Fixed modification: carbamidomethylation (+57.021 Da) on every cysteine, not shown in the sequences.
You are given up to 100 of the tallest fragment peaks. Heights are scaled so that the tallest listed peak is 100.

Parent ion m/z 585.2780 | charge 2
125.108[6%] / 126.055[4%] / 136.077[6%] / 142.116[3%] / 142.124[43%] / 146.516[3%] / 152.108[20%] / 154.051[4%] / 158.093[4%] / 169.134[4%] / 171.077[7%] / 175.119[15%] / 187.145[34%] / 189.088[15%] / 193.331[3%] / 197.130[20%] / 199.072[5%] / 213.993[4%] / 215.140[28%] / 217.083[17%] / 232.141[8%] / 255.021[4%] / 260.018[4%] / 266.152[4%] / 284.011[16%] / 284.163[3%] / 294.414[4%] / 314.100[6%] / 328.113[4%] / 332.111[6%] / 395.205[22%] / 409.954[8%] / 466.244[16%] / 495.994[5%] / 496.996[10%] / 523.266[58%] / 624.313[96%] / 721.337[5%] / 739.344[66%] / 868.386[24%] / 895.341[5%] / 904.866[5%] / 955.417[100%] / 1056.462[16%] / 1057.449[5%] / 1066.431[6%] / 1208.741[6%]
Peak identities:
mz,ion
136.077,Y immonium
158.093,y1-NH3+
171.077,TS-H2O internal
175.119,y1+
187.145,a2+
189.088,TS internal
197.130,b2-H2O+
199.072,SE-H2O internal
215.140,b2+
217.083,SE internal
232.141,y2+
284.163,b3-H2O+
314.100,SED-H2O internal
332.111,SED internal
395.205,y3+
466.244,y4+
523.266,y5+
624.313,y6+
721.337,y7-H2O+
739.344,y7+
868.386,y8+
955.417,y9+
1056.462,y10+
Candidates, best first:
1. LTSEDTGAYGR: near certain, 99%
Modified residues: none; Error: +4.6 ppm; Explained intensity: 76%; Bond coverage: 10 of 10; Protein: Threonylcarbamoyladenosine tRNA methylthiotransferase (CDKAL1, Q5VV42); Position in protein: 255-265; Species: Homo sapiens

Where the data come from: The specimen is from Homo sapiens. The peptide ions were fragmented by HCD.